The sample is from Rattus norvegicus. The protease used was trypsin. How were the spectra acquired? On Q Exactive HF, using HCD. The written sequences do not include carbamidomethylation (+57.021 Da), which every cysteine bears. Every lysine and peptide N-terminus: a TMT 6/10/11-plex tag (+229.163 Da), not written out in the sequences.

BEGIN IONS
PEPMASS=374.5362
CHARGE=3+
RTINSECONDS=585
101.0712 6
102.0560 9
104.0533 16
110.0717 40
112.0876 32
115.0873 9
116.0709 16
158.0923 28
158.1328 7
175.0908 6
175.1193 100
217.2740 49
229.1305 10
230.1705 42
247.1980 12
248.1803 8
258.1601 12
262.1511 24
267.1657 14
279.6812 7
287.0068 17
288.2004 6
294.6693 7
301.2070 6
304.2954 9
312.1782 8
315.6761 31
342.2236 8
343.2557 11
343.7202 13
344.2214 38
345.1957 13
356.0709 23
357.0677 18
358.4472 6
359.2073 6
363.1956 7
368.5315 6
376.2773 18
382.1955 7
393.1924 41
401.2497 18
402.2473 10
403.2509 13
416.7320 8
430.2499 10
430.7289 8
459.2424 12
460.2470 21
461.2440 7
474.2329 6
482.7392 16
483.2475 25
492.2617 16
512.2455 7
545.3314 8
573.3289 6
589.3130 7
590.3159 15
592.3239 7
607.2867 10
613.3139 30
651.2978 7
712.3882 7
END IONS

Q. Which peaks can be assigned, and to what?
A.
* 102.0560 = Imm-E
* 104.0533 = Imm-M
* 112.0876 = Imm-R-17
* 158.0923 = y1-17
* 175.1193 = y1
* 230.1705 = tag ion
* 258.1601 = b2^2
* 262.1511 = y2
* 315.6761 = b3^2
* 359.2073 = b1
* 368.5315 = precursor-18^3
* 382.1955 = y6^2
* 393.1924 = y3
* 430.7289 = b5^2
* 492.2617 = y4
* 607.2867 = y5
* 613.3139 = b3-17
* 712.3882 = b4-17

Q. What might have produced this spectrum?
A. ERDVMSR
Chance of being right: 99%

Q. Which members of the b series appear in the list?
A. b1, b2, b3 and b5.

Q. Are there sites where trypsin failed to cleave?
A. It contains 1, located after R2.

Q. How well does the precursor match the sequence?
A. m/z (calc) = 374.5360; error = +0.5 ppm.

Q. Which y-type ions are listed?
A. y1, y2, y3, y4, y5 and y6.